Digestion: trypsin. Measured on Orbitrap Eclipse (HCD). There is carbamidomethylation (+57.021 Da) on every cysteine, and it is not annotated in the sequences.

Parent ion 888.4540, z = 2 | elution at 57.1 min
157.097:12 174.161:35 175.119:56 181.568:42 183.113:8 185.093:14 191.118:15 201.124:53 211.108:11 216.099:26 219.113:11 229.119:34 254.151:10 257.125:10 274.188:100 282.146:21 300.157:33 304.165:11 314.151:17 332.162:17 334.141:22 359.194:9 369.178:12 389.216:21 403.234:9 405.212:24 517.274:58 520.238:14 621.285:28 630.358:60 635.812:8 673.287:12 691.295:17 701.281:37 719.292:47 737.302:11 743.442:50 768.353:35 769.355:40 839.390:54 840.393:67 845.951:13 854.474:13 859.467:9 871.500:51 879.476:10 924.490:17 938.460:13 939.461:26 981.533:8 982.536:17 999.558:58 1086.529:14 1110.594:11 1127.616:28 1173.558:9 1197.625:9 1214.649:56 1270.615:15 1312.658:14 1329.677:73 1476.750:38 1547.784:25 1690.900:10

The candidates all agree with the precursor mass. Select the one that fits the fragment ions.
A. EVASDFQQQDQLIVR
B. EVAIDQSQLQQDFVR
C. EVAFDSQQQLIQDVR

Which one? C, EVAFDSQQQLIQDVR. Count of matched b and y ions: 10 for A, 7 for B and 15 for C.

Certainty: 0.99
Ions assigned:
274.19 → y2
1329.68 → y11
630.36 → y5
517.27 → y4
999.56 → y8
175.12 → y1
1214.65 → y10
201.12 → a2
871.50 → y7
743.44 → y6
1476.75 → y12
229.12 → b2
300.16 → b3
1127.62 → y9
216.10 → int(SQ)
1547.78 → y13
334.14 → int(AFD)
389.22 → y3
282.15 → b3-H2O
982.54 → y8-NH3
191.12 → int(AF-CO)
1312.66 → y11-NH3
854.47 → y7-NH3
1110.59 → y9-NH3
219.11 → int(AF)
211.11 → b2-H2O
257.13 → int(QQ)
1197.63 → y10-NH3